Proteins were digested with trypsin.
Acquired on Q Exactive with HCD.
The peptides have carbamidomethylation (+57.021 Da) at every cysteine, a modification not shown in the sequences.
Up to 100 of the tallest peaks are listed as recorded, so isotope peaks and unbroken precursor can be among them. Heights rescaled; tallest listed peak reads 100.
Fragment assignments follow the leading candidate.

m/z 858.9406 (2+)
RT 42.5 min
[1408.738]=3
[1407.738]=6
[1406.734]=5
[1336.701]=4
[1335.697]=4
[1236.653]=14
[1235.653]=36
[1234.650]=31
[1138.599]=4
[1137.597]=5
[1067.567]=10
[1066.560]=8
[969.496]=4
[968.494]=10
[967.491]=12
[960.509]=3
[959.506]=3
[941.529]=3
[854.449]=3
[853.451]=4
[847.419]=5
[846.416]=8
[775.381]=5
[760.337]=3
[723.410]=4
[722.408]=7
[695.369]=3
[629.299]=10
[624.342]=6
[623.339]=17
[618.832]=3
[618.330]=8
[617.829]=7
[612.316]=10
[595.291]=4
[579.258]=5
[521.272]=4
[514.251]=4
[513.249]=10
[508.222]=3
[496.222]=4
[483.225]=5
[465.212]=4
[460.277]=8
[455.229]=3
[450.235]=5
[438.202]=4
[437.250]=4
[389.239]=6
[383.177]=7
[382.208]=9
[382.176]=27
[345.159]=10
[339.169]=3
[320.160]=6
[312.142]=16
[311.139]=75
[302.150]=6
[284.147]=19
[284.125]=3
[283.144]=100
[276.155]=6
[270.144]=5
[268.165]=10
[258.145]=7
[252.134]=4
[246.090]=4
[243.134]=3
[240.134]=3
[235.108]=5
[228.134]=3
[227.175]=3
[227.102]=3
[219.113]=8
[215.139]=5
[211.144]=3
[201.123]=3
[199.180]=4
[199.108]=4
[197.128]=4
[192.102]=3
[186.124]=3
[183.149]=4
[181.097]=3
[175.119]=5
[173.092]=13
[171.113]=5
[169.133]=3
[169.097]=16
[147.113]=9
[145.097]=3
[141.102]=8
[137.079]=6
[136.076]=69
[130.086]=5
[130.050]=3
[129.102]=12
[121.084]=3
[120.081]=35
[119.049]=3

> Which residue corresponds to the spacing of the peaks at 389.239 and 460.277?
gap=71.038; residue=alanine (A); residue mass=71.037

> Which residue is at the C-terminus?
Lysine, written K.

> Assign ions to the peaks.
283.144 a2+, 311.139 b2+, 136.076 imm. Y, 1235.653 y11+ 13C, 120.081 imm. F, 1234.650 y11+, 382.176 b3+, 284.147 a2+ 13C, 623.339 y5+, 169.097 int PA, 312.142 b2+ 13C, 1236.653 y11+ 13C2, 173.092 int AT, 967.491 y8+, 129.102 y1-H2O+, 513.249 int PAVNM, 268.165 int PAV, 968.494 y8+ 13C, 612.316 int PAVNMV, 1067.567 y9+ 13C, 345.159 int VNM, 382.208 int PAVN, 147.113 y1+, 618.330 y11++ 13C, 460.277 y4+, 846.416 b8-H2O+, 1066.560 y9+, 219.113 int FA, 141.102 int PA-CO, 722.408 y6+, 258.145 y2-H2O+, 617.829 y11++, 383.177 b3+ 13C, 302.150 int FAT-H2O, 624.342 y5+ 13C, 137.079 imm. Y 13C, 389.239 y3+, 1407.738 y13+ 13C, 320.160 int FAT, 276.155 y2+, 130.086 y1-NH3+, 270.144 int ATP, 483.225 b4+, 215.139 int LE-CO, 235.108 int YA, 1406.734 y13+, 171.113 int AV, 1137.597 y10+, 847.419 b8-H2O+ 13C, 465.212 b4-H2O+, 723.410 y6+ 13C, 1336.701 y12+ 13C, 199.108 int TP, 252.134 int ATP-H2O, 1138.599 y10+ 13C, 246.090 int NM, 853.451 y7+, 514.251 int PAVNM 13C, 969.496 y8+ 13C2, 1335.697 y12+, 181.097 int TP-H2O, 854.449 y7+ 13C, 508.222 int NMVY, 618.832 y11++ 13C2, 145.097 int AT-CO, 243.134 int LE, 1408.738 y13+ 13C2, 455.229 a4+, 121.084 imm. F 13C

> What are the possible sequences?
YFATPAVNMVYALEK - 0.99

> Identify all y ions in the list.
y1, y2, y3, y4, y5, y6, y7, y8, y9, y10, y11, y12 and y13.